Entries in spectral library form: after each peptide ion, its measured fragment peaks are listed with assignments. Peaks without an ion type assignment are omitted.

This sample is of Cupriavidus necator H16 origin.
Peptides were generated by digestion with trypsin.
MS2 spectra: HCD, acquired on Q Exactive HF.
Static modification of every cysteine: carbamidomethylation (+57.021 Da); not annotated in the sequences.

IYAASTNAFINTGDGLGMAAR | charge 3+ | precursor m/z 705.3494
175.119 27 y1
188.103 8 int(TN-CO)
216.098 15 int(TN)
228.134 13 int(IN)
233.165 12 int(FI-CO)
235.108 9 int(YA)
246.156 12 y2
249.160 86 a2
261.160 8 int(FI)
277.155 51 b2
287.135 8 int(TNA)
317.193 18 y3
348.192 29 b3
374.167 10 int(ASTN)
419.228 8 b4
448.231 14 y4
505.255 100 y5
522.748 8 y11-H2O²⁺
618.340 13 y6
675.361 73 y7
721.352 9 b7
774.382 8 b8-H2O
790.389 36 y8
792.388 33 b8
847.409 89 y9
921.448 8 b9-H2O
922.436 8 b9-NH3
939.457 18 b9
948.458 46 y10
1044.489 33 y11-H2O
1045.481 34 y11-NH3
1062.500 85 y11
1157.577 15 y12-H2O
1158.565 21 y12-NH3
1175.585 26 y12
1304.640 10 y13-H2O
1305.635 12 y13-NH3
1322.656 11 y13
Certainty: 0.99

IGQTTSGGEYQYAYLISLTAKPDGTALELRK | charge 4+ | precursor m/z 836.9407
235.108 6 int(YA)
249.159 7 int(YL-CO)
277.154 6 int(YL)
284.161 5 int(SLT-H2O)
292.129 14 int(YQ)
299.171 14 b3
302.171 5 int(SLT)
331.124 5 int(SGGE)
373.208 5 int(SLTA)
400.219 7 b4
416.298 9 y3
483.256 7 b5-H2O
501.266 5 b5
545.341 6 y4
550.308 10 y10²⁺
571.669 4 y16³⁺
614.353 11 y11²⁺
649.874 11 y12²⁺
658.424 5 y5
700.398 25 y13²⁺
729.460 5 y6
756.941 22 y14²⁺
791.455 5 y15-H2O²⁺
800.457 79 y15²⁺
813.374 6 b9-H2O
814.363 4 b9-NH3
831.384 19 b9
847.992 5 y16-H2O²⁺
848.497 6 y16-H2O²⁺ M+1
856.999 82 y16²⁺
887.531 21 y8
913.541 43 y17²⁺
994.446 9 b10
995.073 50 y18²⁺
1030.590 40 y19²⁺
1099.610 100 y10
1104.489 7 b11-H2O
1112.123 37 y20²⁺
1122.506 36 b11
1176.154 13 y21²⁺
1227.704 13 y11
1257.690 8 y22²⁺
1258.184 15 y22²⁺ M+1
1285.560 9 b12
1298.741 9 y12
1338.594 6 b13-H2O
1339.590 8 b13-NH3
1356.604 32 b13
1399.790 8 y13
1519.670 12 b14
1599.905 6 y15
Certainty: 0.99